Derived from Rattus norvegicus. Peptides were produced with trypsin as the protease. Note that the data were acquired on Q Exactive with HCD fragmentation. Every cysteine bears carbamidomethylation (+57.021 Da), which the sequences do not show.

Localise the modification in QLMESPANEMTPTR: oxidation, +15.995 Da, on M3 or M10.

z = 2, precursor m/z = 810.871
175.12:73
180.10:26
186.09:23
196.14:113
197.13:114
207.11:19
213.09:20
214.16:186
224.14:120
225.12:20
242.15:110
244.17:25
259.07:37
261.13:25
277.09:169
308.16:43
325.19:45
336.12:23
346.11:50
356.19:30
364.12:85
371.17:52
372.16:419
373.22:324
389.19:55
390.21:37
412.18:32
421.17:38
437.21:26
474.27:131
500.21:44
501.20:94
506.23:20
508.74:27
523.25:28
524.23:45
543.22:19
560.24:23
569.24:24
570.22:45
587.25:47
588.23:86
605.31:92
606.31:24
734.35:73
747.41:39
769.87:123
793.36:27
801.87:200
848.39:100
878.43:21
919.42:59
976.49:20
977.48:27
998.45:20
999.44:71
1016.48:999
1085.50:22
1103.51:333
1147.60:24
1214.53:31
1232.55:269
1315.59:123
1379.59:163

What is seen for y9 at 1016.48, y10 at 1103.51 and y11 at 1232.55 fits M3 and does not fit M10. The modification is assigned to M3: QLM(ox)ESPANEMTPTR.

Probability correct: 99%
Fragment ions:
ion	m/z
y1 +R	175.12
y3 +PT	373.22
y4 +T	474.27
y5 +M	605.31
y6 +E	734.35
y7 +N	848.39
y8 +A	919.42
y9 +P	1016.48
y9 2+	508.74
y10 +S	1103.51
y11 +E	1232.55
y12 +M(ox)	1379.59
b2 +QL	242.15
b3 +M(ox)	389.19
y3-NH3	356.19
y10-H2O	1085.50
y12-CH4SO	1315.59
b2-H2O	224.14
b2-NH3	225.12
b3-CH4SO	325.19
b3-H2O	371.17
b3-NH3	372.16
b4-H2O	500.21
b4-NH3	501.20
b5-H2O	587.25
b5-NH3	588.23
a2	214.16
precursor-H2O 2+	801.87
int AN	186.09
int M(ox)E-H2O	259.07
int LM(ox)	261.13
int M(ox)E	277.09
int M(ox)ES-H2O	346.11
int M(ox)ES	364.12
int PANE	412.18
int PANEM	543.22